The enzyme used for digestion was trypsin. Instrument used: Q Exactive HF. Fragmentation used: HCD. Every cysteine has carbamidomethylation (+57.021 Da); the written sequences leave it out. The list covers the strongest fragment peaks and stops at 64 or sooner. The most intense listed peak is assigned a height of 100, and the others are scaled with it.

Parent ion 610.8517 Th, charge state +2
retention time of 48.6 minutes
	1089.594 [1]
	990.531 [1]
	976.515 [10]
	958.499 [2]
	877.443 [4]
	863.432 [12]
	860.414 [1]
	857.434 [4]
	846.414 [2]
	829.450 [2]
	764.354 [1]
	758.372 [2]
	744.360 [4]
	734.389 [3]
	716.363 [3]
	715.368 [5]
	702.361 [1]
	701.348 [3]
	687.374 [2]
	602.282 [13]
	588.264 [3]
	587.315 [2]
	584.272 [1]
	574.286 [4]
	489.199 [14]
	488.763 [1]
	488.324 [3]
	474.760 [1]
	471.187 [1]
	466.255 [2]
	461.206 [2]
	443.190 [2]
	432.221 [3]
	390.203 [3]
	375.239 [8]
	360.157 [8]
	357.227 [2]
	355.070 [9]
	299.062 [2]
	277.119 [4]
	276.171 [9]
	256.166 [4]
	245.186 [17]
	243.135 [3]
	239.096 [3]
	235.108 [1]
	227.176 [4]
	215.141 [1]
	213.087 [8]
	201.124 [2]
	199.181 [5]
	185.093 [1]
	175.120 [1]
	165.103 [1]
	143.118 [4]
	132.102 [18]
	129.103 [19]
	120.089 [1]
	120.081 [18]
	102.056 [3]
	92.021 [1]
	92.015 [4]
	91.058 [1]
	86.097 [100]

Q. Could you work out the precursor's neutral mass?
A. Neutral mass: 1219.689 Da; formula: (m/z − 1.00728) × 2.

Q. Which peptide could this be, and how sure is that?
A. FKVPDFELLL
Certainty: 0.99
Other contenders: none close

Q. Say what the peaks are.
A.
| m/z | ion |
|---|---|
| 132.102 | y(1) |
| 245.186 | y(2) |
| 276.171 | b(2) |
| 375.239 | b(3) |
| 587.315 | b(5) |
| 734.389 | b(6) |
| 863.432 | b(7) |
| 432.221 | b(7)^2 |
| 976.515 | b(8) |
| 488.763 | b(8)^2 |
| 1089.594 | b(9) |
| 227.176 | y(2)-18 |
| 357.227 | b(3)-18 |
| 958.499 | b(8)-18 |
| 185.093 | int PD-28 |
| 213.087 | int PD |
| 215.141 | int EL-28 |
| 243.135 | int EL |
| 277.119 | int FE |
| 360.157 | int PDF |
| 390.203 | int FEL |
| 489.199 | int PDFE |
| 602.282 | int PDFEL |
| 715.368 | int PDFELL |
| 86.097 | imm L/I |
| 102.056 | imm E |
| 120.081 | imm F |

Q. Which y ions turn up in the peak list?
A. y1 and y2.

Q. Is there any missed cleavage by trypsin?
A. The peptide has 1, after K2.